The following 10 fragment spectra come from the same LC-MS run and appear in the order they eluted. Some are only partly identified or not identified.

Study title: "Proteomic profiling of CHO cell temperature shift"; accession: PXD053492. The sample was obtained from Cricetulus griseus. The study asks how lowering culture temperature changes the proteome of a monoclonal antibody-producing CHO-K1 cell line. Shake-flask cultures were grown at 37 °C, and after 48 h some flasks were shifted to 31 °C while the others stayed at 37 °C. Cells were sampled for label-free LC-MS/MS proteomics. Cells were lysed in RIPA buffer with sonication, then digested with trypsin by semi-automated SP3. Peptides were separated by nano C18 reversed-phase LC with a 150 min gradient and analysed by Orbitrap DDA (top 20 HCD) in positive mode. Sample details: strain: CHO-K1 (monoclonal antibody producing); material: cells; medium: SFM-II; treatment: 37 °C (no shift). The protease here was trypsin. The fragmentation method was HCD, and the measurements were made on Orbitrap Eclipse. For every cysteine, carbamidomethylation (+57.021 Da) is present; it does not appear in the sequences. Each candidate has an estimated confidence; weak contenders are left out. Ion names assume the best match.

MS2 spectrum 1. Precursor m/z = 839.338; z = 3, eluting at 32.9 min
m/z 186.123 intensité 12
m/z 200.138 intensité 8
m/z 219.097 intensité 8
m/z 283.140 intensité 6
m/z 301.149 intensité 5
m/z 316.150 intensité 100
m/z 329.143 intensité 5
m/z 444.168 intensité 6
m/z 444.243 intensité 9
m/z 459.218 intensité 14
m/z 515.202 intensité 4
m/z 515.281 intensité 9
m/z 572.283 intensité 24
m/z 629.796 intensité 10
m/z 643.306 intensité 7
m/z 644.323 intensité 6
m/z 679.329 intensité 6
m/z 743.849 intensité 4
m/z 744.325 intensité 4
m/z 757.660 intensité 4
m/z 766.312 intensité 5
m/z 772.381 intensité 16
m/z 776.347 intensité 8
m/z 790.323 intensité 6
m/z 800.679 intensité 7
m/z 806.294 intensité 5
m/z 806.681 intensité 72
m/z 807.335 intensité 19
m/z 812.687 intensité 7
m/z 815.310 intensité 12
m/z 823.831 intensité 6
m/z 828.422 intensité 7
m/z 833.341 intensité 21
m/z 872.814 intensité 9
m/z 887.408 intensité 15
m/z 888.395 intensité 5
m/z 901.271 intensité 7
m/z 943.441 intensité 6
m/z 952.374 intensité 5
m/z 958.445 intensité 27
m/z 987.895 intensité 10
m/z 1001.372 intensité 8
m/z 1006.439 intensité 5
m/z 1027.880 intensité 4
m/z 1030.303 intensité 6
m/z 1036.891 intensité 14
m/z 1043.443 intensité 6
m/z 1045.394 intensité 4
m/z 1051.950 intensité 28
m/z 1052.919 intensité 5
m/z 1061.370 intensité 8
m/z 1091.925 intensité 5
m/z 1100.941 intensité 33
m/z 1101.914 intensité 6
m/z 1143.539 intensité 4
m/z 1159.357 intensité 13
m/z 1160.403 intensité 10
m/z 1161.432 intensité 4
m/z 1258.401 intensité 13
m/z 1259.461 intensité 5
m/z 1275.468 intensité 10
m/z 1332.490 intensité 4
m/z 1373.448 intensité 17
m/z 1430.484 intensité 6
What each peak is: 219.097 -> y2, 316.150 -> y3, 444.243 -> y4, 515.281 -> y5, 644.323 -> y6, 772.381 -> y8, 887.408 -> y9, 958.445 -> y10, 572.283 -> y12^2, 629.796 -> y13^2, 679.329 -> y14^2, 743.849 -> y15^2, 186.123 -> b2, 459.218 -> b5, 901.271 -> b8, 1159.357 -> b10, 1373.448 -> b12, 1430.484 -> b13, 815.310 -> b15^2, 872.814 -> b16^2, 1001.372 -> b19^2, 1036.891 -> b20^2, 1100.941 -> b21^2, 1275.468 -> b12-H3PO4, 1332.490 -> b13-H3PO4, 766.312 -> b15-H3PO4^2, 806.294 -> b15-H2O^2, 823.831 -> b16-H3PO4^2, 952.374 -> b19-H3PO4^2, 987.895 -> b20-H3PO4^2, 1027.880 -> b20-H2O^2, 1051.950 -> b21-H3PO4^2, 1091.925 -> b21-H2O^2, 806.681 -> precursor-H3PO4^3, 833.341 -> precursor-H2O^3, 200.138 -> internal KA, 301.149 -> internal DGK, 329.143 -> internal GAEA
First choice: KGTGDCS(ph)DEEVDGKADGAEAKPAE
Probability: 0.95
Alternative assignments: n/a
Share of listed intensity explained: 77%; Residues whose order the peaks leave open: K1-G2, T3-D5, C6-D8, G17-A18, A23-E24

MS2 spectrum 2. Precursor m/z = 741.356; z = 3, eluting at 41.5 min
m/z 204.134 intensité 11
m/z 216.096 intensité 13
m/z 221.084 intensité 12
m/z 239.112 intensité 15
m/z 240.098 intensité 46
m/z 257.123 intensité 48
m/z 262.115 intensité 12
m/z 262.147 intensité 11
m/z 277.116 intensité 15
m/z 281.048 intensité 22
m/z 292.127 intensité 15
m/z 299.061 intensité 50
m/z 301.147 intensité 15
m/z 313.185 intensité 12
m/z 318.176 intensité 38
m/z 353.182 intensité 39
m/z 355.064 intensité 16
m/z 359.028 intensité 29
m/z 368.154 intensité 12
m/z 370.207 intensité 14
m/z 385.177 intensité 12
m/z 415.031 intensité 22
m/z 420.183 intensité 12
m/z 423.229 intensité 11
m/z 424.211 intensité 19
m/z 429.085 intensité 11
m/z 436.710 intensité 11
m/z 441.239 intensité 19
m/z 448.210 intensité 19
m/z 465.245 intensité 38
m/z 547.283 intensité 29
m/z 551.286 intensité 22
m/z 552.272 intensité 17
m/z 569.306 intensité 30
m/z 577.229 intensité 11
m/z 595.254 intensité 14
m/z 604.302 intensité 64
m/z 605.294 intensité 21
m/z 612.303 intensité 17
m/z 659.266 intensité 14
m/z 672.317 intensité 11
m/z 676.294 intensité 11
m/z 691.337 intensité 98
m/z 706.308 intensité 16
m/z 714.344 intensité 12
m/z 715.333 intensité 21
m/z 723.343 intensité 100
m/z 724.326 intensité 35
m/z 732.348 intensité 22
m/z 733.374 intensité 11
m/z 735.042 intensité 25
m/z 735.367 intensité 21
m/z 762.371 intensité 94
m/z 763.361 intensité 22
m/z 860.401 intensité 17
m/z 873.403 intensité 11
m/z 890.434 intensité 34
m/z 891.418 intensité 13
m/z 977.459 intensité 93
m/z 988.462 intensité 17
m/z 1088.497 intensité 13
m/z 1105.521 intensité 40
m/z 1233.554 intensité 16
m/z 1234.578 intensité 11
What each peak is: 262.147 -> y2, 547.283 -> y5, 604.302 -> y6, 691.337 -> y7, 762.371 -> y8, 890.434 -> y9, 977.459 -> y10, 1105.521 -> y11, 257.123 -> b2, 370.207 -> b3, 441.239 -> b4, 569.306 -> b5, 873.403 -> y9-NH3, 436.710 -> y9-H2O^2, 1088.497 -> y11-NH3, 672.317 -> y13-H2O^2, 239.112 -> b2-H2O, 240.098 -> b2-NH3, 353.182 -> b3-NH3, 423.229 -> b4-H2O, 424.211 -> b4-NH3, 551.286 -> b5-H2O, 552.272 -> b5-NH3, 714.344 -> b6-H2O, 715.333 -> b6-NH3, 216.096 -> internal QS, 292.127 -> internal QY, 313.185 -> internal QLA
First choice: QQLAQYQQQQSQASGPSTSR with an M+1 precursor
Probability: 0.95
Alternative assignments: n/a
Share of listed intensity explained: 53%; Residues whose order the peaks leave open: Y6-Q9, P16-T18, S19-R20

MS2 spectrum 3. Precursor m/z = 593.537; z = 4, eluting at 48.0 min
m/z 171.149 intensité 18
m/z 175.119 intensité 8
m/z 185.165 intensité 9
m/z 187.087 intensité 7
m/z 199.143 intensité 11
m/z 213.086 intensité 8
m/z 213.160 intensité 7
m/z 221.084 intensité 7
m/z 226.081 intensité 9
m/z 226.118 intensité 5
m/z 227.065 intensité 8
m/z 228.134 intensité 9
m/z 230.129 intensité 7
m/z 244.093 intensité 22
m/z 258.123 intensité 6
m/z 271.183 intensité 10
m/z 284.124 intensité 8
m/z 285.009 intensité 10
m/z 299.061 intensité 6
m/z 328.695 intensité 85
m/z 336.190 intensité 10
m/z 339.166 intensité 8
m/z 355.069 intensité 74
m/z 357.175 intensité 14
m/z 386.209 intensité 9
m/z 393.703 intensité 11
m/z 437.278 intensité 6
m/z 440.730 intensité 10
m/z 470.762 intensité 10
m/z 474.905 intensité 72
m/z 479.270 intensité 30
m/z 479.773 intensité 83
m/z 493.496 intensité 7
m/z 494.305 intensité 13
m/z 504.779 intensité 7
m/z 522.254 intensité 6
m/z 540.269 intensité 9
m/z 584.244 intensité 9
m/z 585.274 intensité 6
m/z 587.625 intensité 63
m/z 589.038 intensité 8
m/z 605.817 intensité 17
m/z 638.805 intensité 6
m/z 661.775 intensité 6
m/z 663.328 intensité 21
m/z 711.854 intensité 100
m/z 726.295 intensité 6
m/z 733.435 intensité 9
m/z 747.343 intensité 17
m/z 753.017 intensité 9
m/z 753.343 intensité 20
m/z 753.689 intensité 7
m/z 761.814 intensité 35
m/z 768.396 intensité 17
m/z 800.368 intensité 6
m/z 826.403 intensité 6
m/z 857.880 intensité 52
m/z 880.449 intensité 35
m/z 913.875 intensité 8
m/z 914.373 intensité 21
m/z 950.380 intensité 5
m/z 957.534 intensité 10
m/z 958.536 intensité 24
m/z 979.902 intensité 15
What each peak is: 175.119 -> y1, 271.183 -> y4^2, 328.695 -> y5^2, 386.209 -> y6^2, 753.017 -> y19^3, 800.368 -> b14^2, 857.880 -> b15^2, 589.038 -> precursor-NH3^4
First choice: LGDDEERESSLRPDDDRIPR with an M+1 precursor
Probability: 0.75
Alternative assignments: something unlisted (confidence 0.25)

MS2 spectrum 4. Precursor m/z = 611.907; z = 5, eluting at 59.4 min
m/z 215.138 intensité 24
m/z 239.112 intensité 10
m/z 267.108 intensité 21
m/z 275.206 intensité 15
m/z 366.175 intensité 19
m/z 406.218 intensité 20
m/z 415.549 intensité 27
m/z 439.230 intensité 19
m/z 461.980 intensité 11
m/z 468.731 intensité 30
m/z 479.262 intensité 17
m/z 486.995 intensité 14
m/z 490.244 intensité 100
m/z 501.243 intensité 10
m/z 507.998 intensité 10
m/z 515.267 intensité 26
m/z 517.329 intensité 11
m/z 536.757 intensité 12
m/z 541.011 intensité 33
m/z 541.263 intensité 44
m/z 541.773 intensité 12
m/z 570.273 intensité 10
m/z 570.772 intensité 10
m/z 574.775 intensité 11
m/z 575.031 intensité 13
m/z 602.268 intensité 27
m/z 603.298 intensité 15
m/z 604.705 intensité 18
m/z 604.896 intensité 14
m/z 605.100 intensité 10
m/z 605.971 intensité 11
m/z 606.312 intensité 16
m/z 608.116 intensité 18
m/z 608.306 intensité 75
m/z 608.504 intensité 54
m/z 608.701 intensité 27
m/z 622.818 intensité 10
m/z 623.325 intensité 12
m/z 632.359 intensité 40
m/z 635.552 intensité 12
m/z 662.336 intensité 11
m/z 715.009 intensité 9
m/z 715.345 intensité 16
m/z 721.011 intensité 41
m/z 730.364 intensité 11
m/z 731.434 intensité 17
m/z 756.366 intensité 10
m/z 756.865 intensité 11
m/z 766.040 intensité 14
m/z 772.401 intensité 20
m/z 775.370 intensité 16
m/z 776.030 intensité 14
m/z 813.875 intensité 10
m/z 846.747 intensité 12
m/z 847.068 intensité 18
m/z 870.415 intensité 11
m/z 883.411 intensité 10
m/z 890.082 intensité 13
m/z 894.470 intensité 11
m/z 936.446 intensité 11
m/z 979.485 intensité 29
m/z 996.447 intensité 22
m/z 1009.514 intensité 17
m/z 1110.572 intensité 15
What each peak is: 275.206 -> y2, 517.329 -> y4, 632.359 -> y5, 731.434 -> y6, 1009.514 -> y8, 1110.572 -> y9, 606.312 -> y10^2, 756.366 -> y12^2, 813.875 -> y13^2, 870.415 -> y14^2, 267.108 -> b2, 366.175 -> b3, 479.262 -> b4, 622.818 -> b11^2, 415.549 -> b11^3, 439.230 -> b12^3, 772.401 -> b14^2, 515.267 -> b14^3, 721.011 -> b19^3, 775.370 -> b20^3, 846.747 -> b22^3, 239.112 -> a2, 608.116 -> precursor-H2O^5, 608.306 -> precursor-NH3^5, 608.504 -> precursor-NH3^5 M+1, 608.701 -> precursor-NH3^5 M+2, 623.325 -> b11^2 M+1, 756.865 -> y12^2 M+1
First choice: HEVLKENGVTHAIDYHTTDYVDEIKK with an M+1 precursor
Probability: 0.95
Alternative assignments: n/a
Share of listed intensity explained: 47%; Residues whose order the peaks leave open: H1-E2, K5-H11, Y15-H16, E23-I24

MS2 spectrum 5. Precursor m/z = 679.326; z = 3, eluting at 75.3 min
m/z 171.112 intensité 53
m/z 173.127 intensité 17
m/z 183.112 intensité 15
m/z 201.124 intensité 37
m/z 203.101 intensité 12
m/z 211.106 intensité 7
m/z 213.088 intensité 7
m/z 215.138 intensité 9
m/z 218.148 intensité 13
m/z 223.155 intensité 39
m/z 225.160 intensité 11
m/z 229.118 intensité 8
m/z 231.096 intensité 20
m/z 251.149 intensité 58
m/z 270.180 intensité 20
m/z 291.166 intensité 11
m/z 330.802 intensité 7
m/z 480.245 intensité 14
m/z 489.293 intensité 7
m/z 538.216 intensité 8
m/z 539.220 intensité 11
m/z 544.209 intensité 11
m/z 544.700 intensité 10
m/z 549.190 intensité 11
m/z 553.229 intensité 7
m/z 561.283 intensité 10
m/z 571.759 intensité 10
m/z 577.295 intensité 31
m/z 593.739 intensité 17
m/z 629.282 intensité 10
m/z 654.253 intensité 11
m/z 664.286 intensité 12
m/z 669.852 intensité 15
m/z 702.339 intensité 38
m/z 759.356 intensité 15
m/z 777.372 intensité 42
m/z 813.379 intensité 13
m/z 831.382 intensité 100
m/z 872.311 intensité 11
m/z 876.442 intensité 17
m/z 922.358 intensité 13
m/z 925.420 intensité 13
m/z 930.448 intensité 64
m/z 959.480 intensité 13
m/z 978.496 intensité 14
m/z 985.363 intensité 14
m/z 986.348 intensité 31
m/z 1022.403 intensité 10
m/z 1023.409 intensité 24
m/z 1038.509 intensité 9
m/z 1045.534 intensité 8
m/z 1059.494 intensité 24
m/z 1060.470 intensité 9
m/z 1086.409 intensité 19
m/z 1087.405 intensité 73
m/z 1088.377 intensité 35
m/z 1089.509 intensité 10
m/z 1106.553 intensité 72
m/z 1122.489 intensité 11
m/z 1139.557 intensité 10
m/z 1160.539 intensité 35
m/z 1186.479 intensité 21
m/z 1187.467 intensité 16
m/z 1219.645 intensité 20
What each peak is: 291.166 -> y3, 702.339 -> y8, 831.382 -> y9, 930.448 -> y10, 1059.494 -> y11, 1160.539 -> y12, 664.286 -> b6, 777.372 -> b7, 876.442 -> b8, 813.379 -> y9-H2O, 959.480 -> b9-H2O, 480.245 -> b9-H2O^2, 1089.509 -> b10-NH3
First choice: EKGADYLVTEVEN(-nh3)GGSLGSK
Probability: 0.35
Alternative assignments: something unlisted (confidence 0.65)

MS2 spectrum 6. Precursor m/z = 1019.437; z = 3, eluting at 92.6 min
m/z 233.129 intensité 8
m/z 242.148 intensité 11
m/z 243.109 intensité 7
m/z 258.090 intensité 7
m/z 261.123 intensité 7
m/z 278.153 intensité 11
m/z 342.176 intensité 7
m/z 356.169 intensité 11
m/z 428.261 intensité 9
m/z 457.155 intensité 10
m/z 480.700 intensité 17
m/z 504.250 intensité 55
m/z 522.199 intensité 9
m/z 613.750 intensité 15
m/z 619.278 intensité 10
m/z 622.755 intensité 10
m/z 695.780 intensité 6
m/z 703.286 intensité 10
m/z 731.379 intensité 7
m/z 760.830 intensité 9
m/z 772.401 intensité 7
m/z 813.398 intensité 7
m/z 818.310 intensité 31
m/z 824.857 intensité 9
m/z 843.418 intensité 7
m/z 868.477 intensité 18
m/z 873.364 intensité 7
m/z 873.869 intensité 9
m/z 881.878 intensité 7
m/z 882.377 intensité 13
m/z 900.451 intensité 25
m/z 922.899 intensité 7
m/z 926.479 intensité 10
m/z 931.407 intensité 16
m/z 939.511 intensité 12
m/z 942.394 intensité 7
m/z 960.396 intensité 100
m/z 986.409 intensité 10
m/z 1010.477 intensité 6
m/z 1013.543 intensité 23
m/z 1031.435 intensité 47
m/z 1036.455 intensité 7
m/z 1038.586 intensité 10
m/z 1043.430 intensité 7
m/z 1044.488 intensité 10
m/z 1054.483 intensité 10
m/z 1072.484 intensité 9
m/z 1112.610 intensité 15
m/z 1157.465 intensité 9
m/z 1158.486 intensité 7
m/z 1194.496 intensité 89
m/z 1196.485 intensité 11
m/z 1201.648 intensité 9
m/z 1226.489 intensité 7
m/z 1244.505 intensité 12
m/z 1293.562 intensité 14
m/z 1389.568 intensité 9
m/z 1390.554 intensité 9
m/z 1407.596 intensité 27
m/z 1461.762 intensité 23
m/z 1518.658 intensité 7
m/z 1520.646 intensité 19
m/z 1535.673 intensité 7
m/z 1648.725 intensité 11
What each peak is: 278.153 -> y2, 504.250 -> y4, 619.278 -> y5, 960.396 -> y8, 480.700 -> y8^2, 1031.435 -> y9, 1194.496 -> y10, 1293.562 -> y11, 1407.596 -> y12, 1535.673 -> y13, 356.169 -> b3, 703.286 -> b6, 818.310 -> b7, 986.409 -> b9, 1043.430 -> b10, 1157.465 -> b11, 1244.505 -> b12, 622.755 -> b12^2, 1520.646 -> b14, 760.830 -> b14^2, 1648.725 -> b15, 824.857 -> b15^2, 881.878 -> b16^2, 931.407 -> b17^2, 1389.568 -> b25^2, 261.123 -> y2-NH3, 942.394 -> y8-H2O, 1518.658 -> y13-NH3, 1226.489 -> b12-H2O, 613.750 -> b12-H2O^2, 1390.554 -> b13-NH3, 695.780 -> b13-NH3^2, 873.364 -> b16-NH3^2, 922.899 -> b17-NH3^2, 242.148 -> internal LQ, 243.109 -> internal QN, 342.176 -> internal QNV, 457.155 -> internal PEDD, 873.869 -> b16-NH3^2 M+1, 882.377 -> b16^2 M+1
First choice: AHFTMDDPAGNSYLQNVYAPEDDPEMK with an M+1 precursor
Probability: 0.99
Alternative assignments: n/a
Share of listed intensity explained: 72%; Residues whose order the peaks leave open: A1-F3, T4-D6, P8-A9, Y13-L14, P20-D22, P24-E25, M26-K27

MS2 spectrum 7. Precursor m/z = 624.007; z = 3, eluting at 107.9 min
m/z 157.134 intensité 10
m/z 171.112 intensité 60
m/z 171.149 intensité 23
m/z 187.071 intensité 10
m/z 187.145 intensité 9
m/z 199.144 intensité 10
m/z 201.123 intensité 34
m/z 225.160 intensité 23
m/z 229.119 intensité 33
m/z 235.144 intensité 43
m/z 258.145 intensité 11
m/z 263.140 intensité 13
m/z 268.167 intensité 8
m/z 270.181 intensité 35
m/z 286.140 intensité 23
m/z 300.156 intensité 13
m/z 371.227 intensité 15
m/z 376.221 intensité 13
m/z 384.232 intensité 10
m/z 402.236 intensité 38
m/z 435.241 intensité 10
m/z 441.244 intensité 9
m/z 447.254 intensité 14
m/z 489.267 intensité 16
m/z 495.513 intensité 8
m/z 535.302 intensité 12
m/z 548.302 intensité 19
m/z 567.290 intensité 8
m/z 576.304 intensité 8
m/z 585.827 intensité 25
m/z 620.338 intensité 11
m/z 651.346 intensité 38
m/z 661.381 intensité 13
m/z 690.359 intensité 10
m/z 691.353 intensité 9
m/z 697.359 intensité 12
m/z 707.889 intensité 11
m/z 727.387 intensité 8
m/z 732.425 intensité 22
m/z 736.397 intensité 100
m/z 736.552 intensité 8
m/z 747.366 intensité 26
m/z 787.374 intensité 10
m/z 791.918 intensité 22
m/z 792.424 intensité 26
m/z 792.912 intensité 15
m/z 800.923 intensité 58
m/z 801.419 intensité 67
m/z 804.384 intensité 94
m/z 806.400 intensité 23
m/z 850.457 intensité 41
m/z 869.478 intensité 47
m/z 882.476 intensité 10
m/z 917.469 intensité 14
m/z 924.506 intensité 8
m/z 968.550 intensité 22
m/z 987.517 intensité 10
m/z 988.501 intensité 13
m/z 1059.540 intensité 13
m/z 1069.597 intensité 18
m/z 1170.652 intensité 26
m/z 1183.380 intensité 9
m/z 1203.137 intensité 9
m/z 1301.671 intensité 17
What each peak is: 376.221 -> y3, 447.254 -> y4, 548.302 -> y5, 661.381 -> y6, 732.425 -> y7, 869.478 -> y8, 435.241 -> y8^2, 968.550 -> y9, 1069.597 -> y10, 535.302 -> y10^2, 1170.652 -> y11, 585.827 -> y11^2, 1301.671 -> y12, 651.346 -> y12^2, 707.889 -> y13^2, 736.397 -> y14^2, 800.923 -> y15^2, 850.457 -> y16^2, 171.112 -> b2, 270.181 -> b3, 801.419 -> b8, 258.145 -> y2-NH3, 727.387 -> y14-H2O^2, 791.918 -> y15-H2O^2, 187.071 -> internal EG, 201.123 -> internal TV, 229.119 -> internal VE, 286.140 -> internal VEG, 300.156 -> internal EGL, 792.424 -> y15-H2O^2 M+1
First choice: GIVEGLMTTVHAITATQK
Probability: 0.99
Alternative assignments: n/a
Share of listed intensity explained: 61%; Peptide ends: one end was not made by the enzyme; Residues whose order the peaks leave open: G1-I2, T16-K18

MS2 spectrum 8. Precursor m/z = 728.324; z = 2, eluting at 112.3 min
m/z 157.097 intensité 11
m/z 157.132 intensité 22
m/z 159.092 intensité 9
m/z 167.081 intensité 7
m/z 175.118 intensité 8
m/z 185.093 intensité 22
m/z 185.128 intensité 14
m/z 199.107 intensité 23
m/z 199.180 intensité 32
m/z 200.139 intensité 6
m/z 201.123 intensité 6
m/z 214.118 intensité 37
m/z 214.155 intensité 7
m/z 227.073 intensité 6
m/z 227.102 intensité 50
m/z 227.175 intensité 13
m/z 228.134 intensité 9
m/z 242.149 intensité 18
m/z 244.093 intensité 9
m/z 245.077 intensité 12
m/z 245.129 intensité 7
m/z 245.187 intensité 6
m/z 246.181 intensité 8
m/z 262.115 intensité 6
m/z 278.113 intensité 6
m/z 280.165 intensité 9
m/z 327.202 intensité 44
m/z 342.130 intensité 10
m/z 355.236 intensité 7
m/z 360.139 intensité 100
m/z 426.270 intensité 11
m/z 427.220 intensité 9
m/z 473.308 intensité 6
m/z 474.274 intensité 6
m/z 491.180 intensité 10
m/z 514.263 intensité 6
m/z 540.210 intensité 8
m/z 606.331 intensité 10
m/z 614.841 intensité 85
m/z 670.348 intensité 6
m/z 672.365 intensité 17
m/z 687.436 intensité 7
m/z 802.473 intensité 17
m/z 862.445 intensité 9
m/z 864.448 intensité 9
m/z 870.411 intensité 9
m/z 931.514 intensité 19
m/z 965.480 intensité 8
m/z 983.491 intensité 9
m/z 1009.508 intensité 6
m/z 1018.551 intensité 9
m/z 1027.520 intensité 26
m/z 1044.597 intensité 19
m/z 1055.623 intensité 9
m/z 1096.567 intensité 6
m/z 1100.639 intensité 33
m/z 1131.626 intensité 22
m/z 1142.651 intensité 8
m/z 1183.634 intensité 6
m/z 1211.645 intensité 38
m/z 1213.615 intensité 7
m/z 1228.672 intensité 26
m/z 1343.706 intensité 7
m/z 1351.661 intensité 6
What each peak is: 360.139 -> y3, 491.180 -> y4, 214.118 -> b2, 327.202 -> b3, 426.270 -> b4, 245.077 -> y2-H2O, 342.130 -> y3-H2O, 670.348 -> b6-NH3, 540.210 -> internal FNYD
First choice: VNIVFNYDMPED
Probability: 0.90
Alternative assignments: n/a
Share of listed intensity explained: 23%; Peptide ends: one end was not made by the enzyme; Residues whose order the peaks leave open: V1-N2, F5-D8, P10-D12

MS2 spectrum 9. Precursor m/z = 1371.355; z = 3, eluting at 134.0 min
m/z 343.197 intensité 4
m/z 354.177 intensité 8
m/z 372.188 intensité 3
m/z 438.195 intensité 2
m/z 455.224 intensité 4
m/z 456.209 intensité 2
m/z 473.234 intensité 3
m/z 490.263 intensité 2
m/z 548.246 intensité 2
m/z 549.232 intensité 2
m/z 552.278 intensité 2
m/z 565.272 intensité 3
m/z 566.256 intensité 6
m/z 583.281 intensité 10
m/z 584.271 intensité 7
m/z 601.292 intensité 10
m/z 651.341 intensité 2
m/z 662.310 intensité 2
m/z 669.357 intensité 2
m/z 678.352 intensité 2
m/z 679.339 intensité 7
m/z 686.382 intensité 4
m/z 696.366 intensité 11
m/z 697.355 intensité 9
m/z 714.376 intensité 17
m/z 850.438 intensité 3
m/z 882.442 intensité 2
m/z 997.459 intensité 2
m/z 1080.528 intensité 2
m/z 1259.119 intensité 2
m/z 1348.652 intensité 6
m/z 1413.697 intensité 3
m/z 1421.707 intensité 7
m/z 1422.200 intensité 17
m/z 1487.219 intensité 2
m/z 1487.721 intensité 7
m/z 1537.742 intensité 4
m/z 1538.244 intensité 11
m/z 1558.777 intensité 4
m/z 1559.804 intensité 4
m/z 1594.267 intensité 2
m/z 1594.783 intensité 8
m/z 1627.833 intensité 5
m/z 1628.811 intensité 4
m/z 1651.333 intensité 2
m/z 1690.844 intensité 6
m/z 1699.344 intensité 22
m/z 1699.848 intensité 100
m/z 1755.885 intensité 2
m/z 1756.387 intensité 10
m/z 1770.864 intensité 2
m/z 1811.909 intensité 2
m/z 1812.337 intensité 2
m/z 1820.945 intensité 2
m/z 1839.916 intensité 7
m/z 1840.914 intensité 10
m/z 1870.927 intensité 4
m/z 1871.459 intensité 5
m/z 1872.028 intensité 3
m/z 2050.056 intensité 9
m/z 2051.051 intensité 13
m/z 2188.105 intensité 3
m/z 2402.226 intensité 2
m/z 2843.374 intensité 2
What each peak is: none made
First choice: no peptide assigned

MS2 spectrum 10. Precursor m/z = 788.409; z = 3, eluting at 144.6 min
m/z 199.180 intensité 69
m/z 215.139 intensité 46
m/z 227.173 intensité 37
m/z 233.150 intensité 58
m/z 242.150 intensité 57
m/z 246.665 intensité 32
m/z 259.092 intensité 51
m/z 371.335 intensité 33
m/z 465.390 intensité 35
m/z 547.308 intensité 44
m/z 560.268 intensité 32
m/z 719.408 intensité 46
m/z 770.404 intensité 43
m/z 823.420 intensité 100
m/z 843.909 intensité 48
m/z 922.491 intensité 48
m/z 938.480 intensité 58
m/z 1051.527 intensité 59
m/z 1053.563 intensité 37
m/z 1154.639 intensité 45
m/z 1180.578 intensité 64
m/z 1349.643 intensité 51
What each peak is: 547.308 -> y5, 823.420 -> y7, 922.491 -> y8, 1051.527 -> y9, 1180.578 -> y10, 242.150 -> b2, 938.480 -> b8-H2O
First choice: LQWENVSVIIEEVFEATDIK with an M+1 precursor
Probability: 0.90
Alternative assignments: n/a
Share of listed intensity explained: 39%; Protein match: ADP-ribose glycohydrolase OARD1 (Oard1, A0A9J7H7D7); Residues whose order the peaks leave open: L1-Q2, W3-I10, F14-E15, A16-K20